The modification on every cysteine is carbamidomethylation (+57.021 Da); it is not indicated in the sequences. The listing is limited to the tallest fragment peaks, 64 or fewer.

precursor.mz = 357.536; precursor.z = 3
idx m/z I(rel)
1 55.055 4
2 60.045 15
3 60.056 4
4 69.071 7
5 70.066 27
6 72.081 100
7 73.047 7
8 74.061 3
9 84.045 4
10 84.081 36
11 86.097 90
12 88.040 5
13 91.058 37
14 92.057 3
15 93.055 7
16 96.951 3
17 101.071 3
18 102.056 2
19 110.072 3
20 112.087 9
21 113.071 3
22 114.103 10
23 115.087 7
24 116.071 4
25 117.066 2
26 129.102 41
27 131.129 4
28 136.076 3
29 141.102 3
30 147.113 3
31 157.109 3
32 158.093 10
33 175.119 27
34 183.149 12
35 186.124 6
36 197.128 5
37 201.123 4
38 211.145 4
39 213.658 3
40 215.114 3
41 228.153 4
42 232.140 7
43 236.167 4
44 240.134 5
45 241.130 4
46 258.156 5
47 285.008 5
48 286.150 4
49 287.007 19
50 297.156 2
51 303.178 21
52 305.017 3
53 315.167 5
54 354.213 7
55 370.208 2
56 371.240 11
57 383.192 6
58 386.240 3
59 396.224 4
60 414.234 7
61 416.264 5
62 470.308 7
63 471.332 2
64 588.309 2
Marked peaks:
y1 +R: 175.119
y2 +G: 232.140
y3 +A: 303.178
y4 +I: 416.264
y6 +GD: 588.309
b4: 370.208
y1-H2O: 157.109
y1-NH3: 158.093
y2-NH3: 215.114
y3-NH3: 286.150
a1: 60.045
a2: 117.066
int PIGD: 383.192
imm P: 70.066
imm K-NH3: 84.081
imm L/I: 86.097
imm D: 88.040
imm R-NH3: 112.087
Shortlist: {"SGKPIGDIAGR": "99%"}
Modifications: none | Observed mass: 1069.586 Da | Order taken from the database: S1-P4, G6-D7

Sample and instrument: Digestion: trypsin. Frag. method: HCD.